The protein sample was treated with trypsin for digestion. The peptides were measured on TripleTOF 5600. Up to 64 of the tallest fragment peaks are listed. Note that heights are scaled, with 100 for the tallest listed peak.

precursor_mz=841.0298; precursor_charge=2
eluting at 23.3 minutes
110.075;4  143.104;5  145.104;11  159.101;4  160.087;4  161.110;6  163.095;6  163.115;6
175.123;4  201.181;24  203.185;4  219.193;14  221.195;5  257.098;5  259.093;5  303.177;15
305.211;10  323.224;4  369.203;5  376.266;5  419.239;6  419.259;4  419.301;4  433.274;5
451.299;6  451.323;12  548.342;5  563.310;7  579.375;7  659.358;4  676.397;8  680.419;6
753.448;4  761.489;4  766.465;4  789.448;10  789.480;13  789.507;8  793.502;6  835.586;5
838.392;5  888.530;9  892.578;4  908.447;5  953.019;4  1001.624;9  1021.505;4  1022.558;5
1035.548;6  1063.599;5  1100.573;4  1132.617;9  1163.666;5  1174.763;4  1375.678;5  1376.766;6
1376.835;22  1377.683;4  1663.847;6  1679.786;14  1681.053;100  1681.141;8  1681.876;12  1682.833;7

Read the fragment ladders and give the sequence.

For precursor m/z 841.0298 and charge 2+: neutral mass 1680.045 Da.

y ladder (C-terminus first), start = water + proton (19.018):
y1 451.323: +432.305 = K(+304.21)
y? 579.375: +128.052 = perhaps Q, or A + G (order unknown)
y? 680.419: +101.044 = T
y? 793.502: +113.083 = L/I
y? 892.578: +99.076 = V
Gap from the last y ion to MH+: 788.47 = an unassigned stretch

b ladder, starting at 1.007 for a proton, read from the N-terminus:
b1 419.259: +418.252 = N with the terminal +304.21
b3 563.310: +144.051 = perhaps G + S (order unknown)
b4 676.397: +113.087 = L/I
b5 789.480: +113.083 = L/I
b6 888.530: +99.050 = V
b7 1001.624: +113.094 = L/I

Partial sequence: [iTRAQ8plex]-N(144.051 Da)LLVLT(128.052 Da)K[iTRAQ8plex]. Any L could be I.

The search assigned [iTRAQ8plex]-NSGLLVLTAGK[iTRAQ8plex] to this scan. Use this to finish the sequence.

144.051: SG, 144.053 by calculation
128.052: AG, 128.059 by calculation
The whole peptide comes to 1680.040 Da, against 1680.045 measured.

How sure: very high, 99%
Peak assignments:
- 1681.053: precursor
- 789.480: b(5)
- 451.323: y(1)
- 305.211: whole tag
- 888.530: b(6)
- 1001.624: b(7)
- 676.397: b(4)
- 563.310: b(3)
- 579.375: y(3)
- 793.502: y(5)
- 680.419: y(4)
- 419.259: b(1)
- 659.358: b(4)-NH3
- 761.489: a(5)
- 892.578: y(6)